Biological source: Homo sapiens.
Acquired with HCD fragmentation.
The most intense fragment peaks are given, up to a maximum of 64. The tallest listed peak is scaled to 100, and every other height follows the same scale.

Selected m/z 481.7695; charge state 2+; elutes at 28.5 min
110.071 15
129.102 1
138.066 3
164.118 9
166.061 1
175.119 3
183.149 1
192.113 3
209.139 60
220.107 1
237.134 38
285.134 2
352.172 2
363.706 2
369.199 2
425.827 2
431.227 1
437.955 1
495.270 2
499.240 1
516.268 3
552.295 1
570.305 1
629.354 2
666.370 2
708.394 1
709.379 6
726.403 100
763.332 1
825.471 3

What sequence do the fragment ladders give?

Precursor m/z 481.7695, charge 2+, neutral mass 961.524 Da.

y series read C-terminus first; origin at water plus a proton (19.018):
y1 175.119: +156.101 = R
y3 369.199: +194.080 = perhaps G + H (order unknown)
y4 516.268: +147.069 = F
y5 629.354: +113.086 = L/I
y6 726.403: +97.049 = P
y7 825.471: +99.068 = V
What remains between the final y ion and the whole peptide (MH+)? 137.06 = H

That gives HVPLF[gap 194.080]R; these steps do not settle the rest. Leu and Ile weigh the same, so both are written L.

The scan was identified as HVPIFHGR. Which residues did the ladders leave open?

- HG: calculated 194.080, observed 194.080
Calculated mass 961.525 Da; observed 961.524 Da.

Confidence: 99%
Peaks accounted for: 175.119 = y1, 369.199 = y3, 516.268 = y4, 629.354 = y5, 726.403 = y6, 363.706 = y6^2, 825.471 = y7, 237.134 = b2, 352.172 = y3-17, 499.240 = y4-17, 709.379 = y6-17, 209.139 = a2, 285.134 = internal-FH, 495.270 = internal-PIFH, 552.295 = internal-PIFHG, 110.071 = H immonium